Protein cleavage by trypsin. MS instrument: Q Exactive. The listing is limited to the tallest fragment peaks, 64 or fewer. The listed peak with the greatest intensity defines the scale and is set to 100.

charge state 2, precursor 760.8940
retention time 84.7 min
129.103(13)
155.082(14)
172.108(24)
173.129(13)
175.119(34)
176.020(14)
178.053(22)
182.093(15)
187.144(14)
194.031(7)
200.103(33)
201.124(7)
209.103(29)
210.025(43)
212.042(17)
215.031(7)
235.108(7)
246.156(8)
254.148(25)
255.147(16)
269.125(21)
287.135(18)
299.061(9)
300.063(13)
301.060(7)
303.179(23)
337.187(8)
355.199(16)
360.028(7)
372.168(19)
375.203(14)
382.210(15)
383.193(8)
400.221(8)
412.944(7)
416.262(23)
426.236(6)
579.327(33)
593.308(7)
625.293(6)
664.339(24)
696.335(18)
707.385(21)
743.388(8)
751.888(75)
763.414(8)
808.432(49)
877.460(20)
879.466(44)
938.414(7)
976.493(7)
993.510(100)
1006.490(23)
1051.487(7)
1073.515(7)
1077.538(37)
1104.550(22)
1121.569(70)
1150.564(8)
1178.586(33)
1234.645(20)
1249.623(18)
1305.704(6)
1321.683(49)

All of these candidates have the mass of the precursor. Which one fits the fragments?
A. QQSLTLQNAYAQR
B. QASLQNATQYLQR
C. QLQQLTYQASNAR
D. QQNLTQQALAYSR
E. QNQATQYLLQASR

QASLQNATQYLQR, labeled B. Matched ions (b and y): 2 for A, 14 for B, 2 for C, 2 for D and 1 for E.

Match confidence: 99%
Identified fragments: [(175.119, "y1"), (303.179, "y2"), (416.262, "y3"), (579.327, "y4"), (707.385, "y5"), (808.432, "y6"), (879.466, "y7"), (993.510, "y8"), (1121.569, "y9"), (1234.645, "y10"), (1321.683, "y11"), (200.103, "b2"), (287.135, "b3"), (400.221, "b4"), (976.493, "y8-NH3"), (1104.550, "y9-NH3"), (182.093, "b2-H2O"), (269.125, "b3-H2O"), (382.210, "b4-H2O"), (383.193, "b4-NH3"), (625.293, "b6-NH3"), (696.335, "b7-NH3"), (172.108, "a2"), (751.888, "precursor-H2O^2"), (173.129, "SL-CO internal"), (201.124, "SL internal")]
Probable co-eluting peptide: ATVATAENVAAFEAR (2+), giving y2 246.156, y5 593.308, y6 664.339, y7 763.414, y9 1006.490, y10 1077.538, y11 1178.586, y12 1249.623